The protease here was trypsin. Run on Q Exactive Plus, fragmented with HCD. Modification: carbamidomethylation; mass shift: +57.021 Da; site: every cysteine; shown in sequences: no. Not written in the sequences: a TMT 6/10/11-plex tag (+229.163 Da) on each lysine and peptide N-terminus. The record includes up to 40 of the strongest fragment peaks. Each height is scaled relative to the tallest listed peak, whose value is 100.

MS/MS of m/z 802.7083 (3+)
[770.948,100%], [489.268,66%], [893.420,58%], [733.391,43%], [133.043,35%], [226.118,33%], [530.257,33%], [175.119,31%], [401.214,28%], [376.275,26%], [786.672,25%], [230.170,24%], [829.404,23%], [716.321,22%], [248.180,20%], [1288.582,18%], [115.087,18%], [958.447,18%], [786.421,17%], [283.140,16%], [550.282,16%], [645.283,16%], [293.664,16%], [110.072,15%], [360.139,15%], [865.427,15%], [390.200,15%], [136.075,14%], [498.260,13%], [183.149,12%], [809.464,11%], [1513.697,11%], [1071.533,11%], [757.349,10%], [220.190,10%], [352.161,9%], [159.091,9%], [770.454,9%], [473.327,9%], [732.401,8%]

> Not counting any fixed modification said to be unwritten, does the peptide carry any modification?
No.

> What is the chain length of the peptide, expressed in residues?
Its length is 18 residues.

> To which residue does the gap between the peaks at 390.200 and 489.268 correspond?
Peak-to-peak difference 99.068; matches valine (V), residue mass 99.068.

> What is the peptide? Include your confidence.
{"CVPFCPQGCLELADEPER": 0.99}

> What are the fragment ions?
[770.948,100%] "?", [489.268,66%] "b2", [893.420,58%] "b5", [733.391,43%] "b4", [133.043,35%] "Imm-C(cam)", [226.118,33%] "internal PQ", [530.257,33%] "y4", [175.119,31%] "y1", [401.214,28%] "y3", [376.275,26%] "?", [786.672,25%] "?", [230.170,24%] "intact tag", [829.404,23%] "y7", [716.321,22%] "y6", [248.180,20%] "?", [1288.582,18%] "y11", [115.087,18%] "?", [958.447,18%] "y8", [786.421,17%] "?", [283.140,16%] "internal PQG", [550.282,16%] "?", [645.283,16%] "y5", [293.664,16%] "?", [110.072,15%] "?", [360.139,15%] "?", [865.427,15%] "a5", [390.200,15%] "b1", [136.075,14%] "?", [498.260,13%] "?", [183.149,12%] "?", [809.464,11%] "?", [1513.697,11%] "y13", [1071.533,11%] "y9", [757.349,10%] "y13++", [220.190,10%] "?", [352.161,9%] "?", [159.091,9%] "?", [770.454,9%] "?", [473.327,9%] "?", [732.401,8%] "?"

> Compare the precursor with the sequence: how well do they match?
Expected m/z 802.7078; deviation +0.6 ppm.

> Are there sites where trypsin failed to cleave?
None.

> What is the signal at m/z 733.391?
m/z 733.391 is b4: the first 4 residues (CVPF), charge 1+.